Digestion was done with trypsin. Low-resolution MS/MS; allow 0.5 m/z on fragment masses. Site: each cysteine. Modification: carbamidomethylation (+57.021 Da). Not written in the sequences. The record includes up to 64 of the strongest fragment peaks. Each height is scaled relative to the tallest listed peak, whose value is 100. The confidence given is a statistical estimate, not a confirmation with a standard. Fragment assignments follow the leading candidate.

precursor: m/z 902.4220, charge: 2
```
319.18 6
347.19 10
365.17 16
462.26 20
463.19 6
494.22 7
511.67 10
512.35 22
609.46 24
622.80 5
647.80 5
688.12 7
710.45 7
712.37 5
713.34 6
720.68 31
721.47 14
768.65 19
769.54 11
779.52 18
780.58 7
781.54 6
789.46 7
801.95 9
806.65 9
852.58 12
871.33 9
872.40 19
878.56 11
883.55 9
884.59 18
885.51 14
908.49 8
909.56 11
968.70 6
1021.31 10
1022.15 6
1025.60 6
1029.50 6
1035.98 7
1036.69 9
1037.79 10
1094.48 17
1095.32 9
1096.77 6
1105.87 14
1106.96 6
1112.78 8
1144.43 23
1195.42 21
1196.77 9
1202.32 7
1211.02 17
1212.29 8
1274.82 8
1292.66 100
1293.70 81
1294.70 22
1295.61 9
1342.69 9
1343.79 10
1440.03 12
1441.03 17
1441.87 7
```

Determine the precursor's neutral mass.
Taking the proton mass 1.00728 off the m/z and then multiplying by 2 gives 1802.829 Da.

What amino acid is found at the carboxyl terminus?
That is lysine (K).

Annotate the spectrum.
[(462.26, "y3"), (779.52, "y6"), (908.49, "y7"), (1094.48, "y8"), (1292.66, "y10"), (720.68, "y11²⁺"), (801.95, "y12²⁺"), (852.58, "y13²⁺"), (365.17, "b3"), (512.35, "b4"), (710.45, "b6"), (1025.60, "b8"), (1342.69, "b11"), (1274.82, "y10-H2O"), (347.19, "b3-H2O"), (494.22, "b4-H2O"), (609.46, "y4 or b5"), (1195.42, "y9 or b10"), (463.19, "y3 isotope"), (780.58, "y6 isotope"), (1095.32, "y8 isotope"), (1293.70, "y10 isotope")]

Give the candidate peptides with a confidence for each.
(+43.01)-GTYFPTWEGLFWEK (confidence 85%)

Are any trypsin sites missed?
It has none.

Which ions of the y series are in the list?
y3, y6, y7, y8, y10, y11, y12 and y13.